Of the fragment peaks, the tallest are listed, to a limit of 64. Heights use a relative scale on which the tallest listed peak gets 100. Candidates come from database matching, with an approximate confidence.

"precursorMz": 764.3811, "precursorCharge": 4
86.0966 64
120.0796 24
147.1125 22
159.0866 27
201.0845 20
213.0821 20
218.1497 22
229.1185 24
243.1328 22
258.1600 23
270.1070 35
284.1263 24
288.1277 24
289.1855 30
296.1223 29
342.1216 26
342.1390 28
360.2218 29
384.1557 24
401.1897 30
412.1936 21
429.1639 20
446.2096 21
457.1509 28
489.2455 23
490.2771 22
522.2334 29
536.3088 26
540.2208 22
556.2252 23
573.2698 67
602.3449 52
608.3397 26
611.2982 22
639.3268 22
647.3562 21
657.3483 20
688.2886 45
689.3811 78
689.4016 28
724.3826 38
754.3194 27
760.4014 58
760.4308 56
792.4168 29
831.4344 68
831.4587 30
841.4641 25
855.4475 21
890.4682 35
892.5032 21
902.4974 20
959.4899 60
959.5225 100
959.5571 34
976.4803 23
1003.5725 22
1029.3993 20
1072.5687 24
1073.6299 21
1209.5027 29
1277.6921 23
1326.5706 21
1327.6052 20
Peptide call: GTEWVDPEDPTVIAETELLGAAASIEAAAK (90%)
Modifications: none
Chemical formula: C134H212N32O49
Theoretical neutral mass: 3053.5081 Da
Intensity explained: 36%
Backbone bonds with an ion: 14 of 29
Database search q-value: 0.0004
Species: Homo sapiens
Residues whose order the peaks leave open: G1-V5, P7-D9, P10-V12, I13-L19, I25-E26
Peak annotations: 147.1125: y1; 218.1497: y2; 289.1855: y3; 360.2218: y4; 602.3449: y6; 689.3811: y7; 760.4308: y8; 831.4587: y9; 902.4974: y10; 959.5225: y11; 573.2698: b5; 688.2886: b6; 1029.3993: b9; 1326.5706: b12; 270.1070: b3-18; 1209.5027: b11-18; 86.0966: imm(L/I)

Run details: Source species: Homo sapiens. Digestion: trypsin. Instrument = TripleTOF 5600.